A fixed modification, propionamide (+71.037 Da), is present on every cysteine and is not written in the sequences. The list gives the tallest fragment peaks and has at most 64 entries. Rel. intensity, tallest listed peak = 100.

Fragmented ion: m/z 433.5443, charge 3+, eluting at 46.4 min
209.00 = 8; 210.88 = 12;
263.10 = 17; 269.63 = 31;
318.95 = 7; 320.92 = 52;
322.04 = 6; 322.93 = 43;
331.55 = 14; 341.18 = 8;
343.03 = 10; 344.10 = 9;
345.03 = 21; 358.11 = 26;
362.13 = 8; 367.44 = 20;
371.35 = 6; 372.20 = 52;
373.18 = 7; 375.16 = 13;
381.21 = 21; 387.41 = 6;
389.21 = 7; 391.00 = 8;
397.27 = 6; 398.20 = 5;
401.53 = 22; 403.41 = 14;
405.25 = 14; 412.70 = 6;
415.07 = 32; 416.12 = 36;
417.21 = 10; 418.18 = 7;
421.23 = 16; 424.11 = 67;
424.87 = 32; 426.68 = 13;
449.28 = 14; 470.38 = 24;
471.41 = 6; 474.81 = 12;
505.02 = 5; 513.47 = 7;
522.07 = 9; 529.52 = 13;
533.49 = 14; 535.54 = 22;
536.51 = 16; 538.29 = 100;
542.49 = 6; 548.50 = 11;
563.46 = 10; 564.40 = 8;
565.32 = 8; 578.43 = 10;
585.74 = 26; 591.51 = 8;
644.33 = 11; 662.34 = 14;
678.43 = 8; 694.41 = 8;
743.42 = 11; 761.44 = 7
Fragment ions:
m/z 375.16: y(3) +EAR
m/z 538.29: y(4) +Y
m/z 269.63: y(4) 2+
m/z 449.28: y(7) 2+ +YPV
m/z 542.49: y(8) 2+ +W
m/z 585.74: y(9) 2+ +S
m/z 662.34: b(6)
m/z 331.55: b(6) 2+
m/z 761.44: b(7) +V
m/z 381.21: b(7) 2+
m/z 322.93: b(6)-H2O 2+
m/z 372.20: b(7)-H2O 2+
Candidate: GASWYPVYEAR, high
Chemical formula: C61H83N15O17 | Precursor error: +1.5 ppm | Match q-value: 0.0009 | Order not shown by the fragments: G1-A2, Y5-P6, E9-R11

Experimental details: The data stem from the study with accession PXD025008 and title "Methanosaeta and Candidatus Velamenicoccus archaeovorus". Metaproteomics of a methanogenic limonene-degrading enrichment culture containing Methanosaeta and the Omnitrophica (OP3) epibiont Candidatus Velamenicoccus archaeovorus, to study its predatory metabolism. Two replicate cultures were split by differential centrifugation into three cell fractions (10kS cells, 100S aggregates, 100S cells), each separated by SDS-PAGE into 10 gel slices. Experimental condition: run type: fraction series; organism: Methanosaeta and Candidatus Velamenicoccus archaeovorus (enrichment culture); material: cells; medium: methanogenic medium with limonene as carbon source; extract: 10 000 S pellet (10kS cells); fraction: gel slice 04. The protease here was trypsin. MS2 spectra: CID, acquired on LTQ Orbitrap Velos. The fragment scans are low resolution (about ±0.5 m/z).